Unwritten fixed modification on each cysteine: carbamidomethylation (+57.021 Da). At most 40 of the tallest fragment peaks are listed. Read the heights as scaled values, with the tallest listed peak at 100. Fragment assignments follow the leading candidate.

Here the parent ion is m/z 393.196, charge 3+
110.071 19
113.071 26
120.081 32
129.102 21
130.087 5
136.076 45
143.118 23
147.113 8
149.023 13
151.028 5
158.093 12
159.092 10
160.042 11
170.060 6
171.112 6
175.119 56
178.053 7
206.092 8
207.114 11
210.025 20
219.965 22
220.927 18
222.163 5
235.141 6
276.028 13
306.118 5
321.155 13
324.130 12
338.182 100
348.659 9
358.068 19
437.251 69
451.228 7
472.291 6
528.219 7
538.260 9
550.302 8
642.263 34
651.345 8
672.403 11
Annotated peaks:
- Imm-H, 110.071
- Imm-F, 120.081
- Imm-Y, 136.076
- y1-NH3, 158.093
- y1, 175.119
- b3-H2O, 306.118
- y2-NH3, 321.155
- b3, 324.130
- y2, 338.182
- y3, 437.251
- b5, 528.219
- b6, 642.263
Putative peptide: ADHFGNVVYR
Posterior probability: 99%
Modified residues: none; Elemental formula: C53H76N16O15; Calculated monoisotopic mass: 1176.5676 Da; Share of listed intensity explained: 56%; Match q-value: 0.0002; Residues the ladder does not order: A1-H3, F4-G5

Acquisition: Digestion protease: trypsin. MS/MS acquired on Orbitrap Fusion. Processing: isotope clusters collapsed and converted to charge 1; other peaks left as measured.